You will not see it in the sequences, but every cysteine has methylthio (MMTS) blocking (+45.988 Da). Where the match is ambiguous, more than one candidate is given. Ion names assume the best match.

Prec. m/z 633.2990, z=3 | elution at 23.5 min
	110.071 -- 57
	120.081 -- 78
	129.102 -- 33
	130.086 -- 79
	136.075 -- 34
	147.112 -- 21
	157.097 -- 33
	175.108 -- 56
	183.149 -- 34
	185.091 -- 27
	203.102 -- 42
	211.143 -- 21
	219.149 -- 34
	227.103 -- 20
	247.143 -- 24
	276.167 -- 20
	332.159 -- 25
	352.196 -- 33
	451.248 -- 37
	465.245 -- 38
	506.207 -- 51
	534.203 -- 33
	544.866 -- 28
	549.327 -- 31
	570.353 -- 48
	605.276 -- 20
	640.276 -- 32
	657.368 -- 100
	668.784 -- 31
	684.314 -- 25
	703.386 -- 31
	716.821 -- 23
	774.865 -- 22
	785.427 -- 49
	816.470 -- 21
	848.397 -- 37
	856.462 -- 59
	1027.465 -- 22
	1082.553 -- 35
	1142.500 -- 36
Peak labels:
276.167 → y2
684.314 → y5
1027.465 → y8
1142.500 → y9
640.276 → y10++
668.784 → y11++
774.865 → y13++
848.397 → y14++
203.102 → b2
716.821 → y12-NH3++
185.091 → b2-H2O
332.159 → b3-H2O
175.108 → a2
110.071 → H immonium
120.081 → F immonium
136.075 → Y immonium
First choice: TTFVLGHDTNQNYMTR
Confidence: confident
Calculated monoisotopic mass: 1896.8788 Da | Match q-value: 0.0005 | Observed mass: 1896.875 Da
Probable second peptide in the scan: IPAAIHVNPEAQSGGPLAR/3 at m/z 633.34, with b2 211.143, y7 657.368, y8 785.427, b8 816.470, y9 856.462, y11 1082.553

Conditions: Proteolysis was carried out with trypsin. Instrument: Orbitrap Exploris 480; fragmentation: HCD.